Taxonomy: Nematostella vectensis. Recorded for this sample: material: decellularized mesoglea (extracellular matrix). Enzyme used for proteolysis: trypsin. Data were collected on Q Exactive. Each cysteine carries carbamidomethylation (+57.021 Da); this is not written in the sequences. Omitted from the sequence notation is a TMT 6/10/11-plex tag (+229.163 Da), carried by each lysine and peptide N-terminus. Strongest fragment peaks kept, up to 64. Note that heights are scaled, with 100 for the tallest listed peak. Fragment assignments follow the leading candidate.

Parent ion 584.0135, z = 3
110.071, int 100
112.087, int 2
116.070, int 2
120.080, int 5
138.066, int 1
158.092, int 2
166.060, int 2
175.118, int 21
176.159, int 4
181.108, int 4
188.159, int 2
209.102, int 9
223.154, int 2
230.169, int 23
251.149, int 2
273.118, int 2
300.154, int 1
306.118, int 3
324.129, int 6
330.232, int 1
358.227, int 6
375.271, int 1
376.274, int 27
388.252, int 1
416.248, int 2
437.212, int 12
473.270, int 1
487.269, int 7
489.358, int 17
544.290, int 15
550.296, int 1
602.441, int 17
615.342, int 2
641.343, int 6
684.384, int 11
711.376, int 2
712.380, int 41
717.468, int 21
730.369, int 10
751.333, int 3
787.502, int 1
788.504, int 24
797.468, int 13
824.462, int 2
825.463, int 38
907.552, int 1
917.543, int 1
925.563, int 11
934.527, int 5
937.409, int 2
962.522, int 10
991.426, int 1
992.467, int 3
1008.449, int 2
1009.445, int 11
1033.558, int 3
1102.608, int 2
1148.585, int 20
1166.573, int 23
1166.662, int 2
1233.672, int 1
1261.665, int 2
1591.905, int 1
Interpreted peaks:
mz,ion
110.071,imm(H)
712.380,b5
825.463,b6
376.274,y1
788.504,y5
230.169,cleaved tag
717.468,y4
1148.585,b9
602.441,y3
489.358,y2
544.290,b3
797.468,a6
437.212,internal LHAD
684.384,a5
925.563,y6
962.522,b7
209.102,internal HA
487.269,b2
641.343,b4
324.129,internal HAD
358.227,b1
934.527,a7
181.108,internal HA-CO
1033.558,b8
251.149,internal LH
223.154,internal LH-CO
1261.665,b10
330.232,a1
1233.672,a10
907.552,y6-H2O
300.154,internal ADL
Sequences that fit:
1. QEGPALHADLIK (99%)
Calculated mass: 1749.0191 Da
Precursor error: -0.2 ppm
Cleavages seen: 11 of 11
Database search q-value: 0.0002
Taxon: Nematostella vectensis
Residues the ladder does not order: none